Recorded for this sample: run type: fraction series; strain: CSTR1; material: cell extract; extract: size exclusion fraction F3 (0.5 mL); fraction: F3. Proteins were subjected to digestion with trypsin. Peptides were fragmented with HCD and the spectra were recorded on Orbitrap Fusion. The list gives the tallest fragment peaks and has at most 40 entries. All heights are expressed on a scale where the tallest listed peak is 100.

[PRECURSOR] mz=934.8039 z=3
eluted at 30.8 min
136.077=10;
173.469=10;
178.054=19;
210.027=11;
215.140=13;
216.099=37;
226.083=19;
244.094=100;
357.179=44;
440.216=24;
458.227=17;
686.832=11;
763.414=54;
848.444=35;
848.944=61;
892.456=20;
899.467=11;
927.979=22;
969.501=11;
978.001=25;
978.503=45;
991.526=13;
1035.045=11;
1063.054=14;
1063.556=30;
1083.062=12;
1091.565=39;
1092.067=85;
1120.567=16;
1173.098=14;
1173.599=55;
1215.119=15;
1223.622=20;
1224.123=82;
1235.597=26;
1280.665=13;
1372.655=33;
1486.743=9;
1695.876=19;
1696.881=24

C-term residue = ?
Arginine, symbol R.

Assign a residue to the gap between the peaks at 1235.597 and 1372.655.
Spacing 137.058 -> histidine (H), residue mass 137.059.

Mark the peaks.
763.414 is y7 | 892.456 is y8 +E | 991.526 is y9 +V | 1120.567 is y10 +E | 1235.597 is y11 +D | 1372.655 is y12 +H | 686.832 is y12(2+) | 1695.876 is y15 +PLL | 848.444 is y15(2+) | 978.001 is y18(2+) +TGT | 1063.054 is y20(2+) +GI | 1091.565 is y21(2+) +G | 1173.098 is y22(2+) +Y | 1223.622 is y23(2+) +T | 244.094 is b2 +NE | 357.179 is b3 +I | 458.227 is b4 +T | 1083.062 is y21-NH3(2+) | 1215.119 is y23-NH3(2+) | 226.083 is b2-H2O | 440.216 is b4-H2O | 216.099 is a2 | 215.140 is IT internal | 136.077 is imm. Y | 848.944 is y15(2+) isotope | 978.503 is y18(2+) isotope | 1063.556 is y20(2+) isotope | 1092.067 is y21(2+) isotope | 1696.881 is y15 isotope

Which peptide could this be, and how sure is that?
NEITYGGITGTPLLHDEVEPSSIFGR
Conf.: 99%

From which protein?
VWFA domain-containing protein (KsCSTR_03400, Q1PXY1, Kuenenia stuttgartiensis), residues 527 to 552 (not unique: other genes encoding it, 1).

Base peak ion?
The peak at m/z 244.094 is the ion b2, which here means the first 2 residues (NE), charge 1+.

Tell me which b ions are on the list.
b2, b3 and b4.